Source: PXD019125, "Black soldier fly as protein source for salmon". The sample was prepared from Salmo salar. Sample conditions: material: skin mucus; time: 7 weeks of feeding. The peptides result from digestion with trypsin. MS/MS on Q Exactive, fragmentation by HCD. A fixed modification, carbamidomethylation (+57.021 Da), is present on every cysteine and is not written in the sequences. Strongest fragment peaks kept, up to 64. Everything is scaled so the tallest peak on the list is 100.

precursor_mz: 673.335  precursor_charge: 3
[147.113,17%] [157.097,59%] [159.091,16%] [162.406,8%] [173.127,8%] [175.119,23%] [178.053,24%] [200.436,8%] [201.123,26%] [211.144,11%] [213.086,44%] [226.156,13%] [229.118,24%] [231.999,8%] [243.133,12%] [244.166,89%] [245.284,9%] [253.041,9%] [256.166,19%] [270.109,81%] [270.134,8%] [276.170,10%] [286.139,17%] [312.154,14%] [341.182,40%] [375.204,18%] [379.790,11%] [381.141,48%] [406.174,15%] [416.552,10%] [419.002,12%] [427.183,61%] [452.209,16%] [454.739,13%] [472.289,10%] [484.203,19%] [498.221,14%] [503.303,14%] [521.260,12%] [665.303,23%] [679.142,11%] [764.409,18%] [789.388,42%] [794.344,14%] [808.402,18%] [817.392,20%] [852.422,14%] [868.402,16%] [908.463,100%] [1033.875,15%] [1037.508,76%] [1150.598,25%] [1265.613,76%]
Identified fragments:
y1: 147.113
b2: 157.097
int. VE-CO: 201.123
int. PD: 213.086
y2-H2O: 226.156
int. VE: 229.118
int. IE: 243.133
y2: 244.166
b3: 256.166
int. GPD: 270.109
int. FK: 276.170
int. GVE: 286.139
int. PDV: 312.154
y3: 375.204
int. PDVD: 427.183
y9²⁺: 454.739
y4: 503.303
y7: 764.409
y16-H2O²⁺: 808.402
y16²⁺: 817.392
b9: 868.402
y9: 908.463
y10: 1037.508
y11: 1150.598
y12: 1265.613
Peptide: VGVEGPDVDIEGSGGFKMPK (very high)
Molecular formula: C88H140N22O30S | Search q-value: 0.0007 | Measured neutral mass: 2016.983 Da | Residues whose order the peaks leave open: V1-G2, G5-V8, G12-S13, G14-F16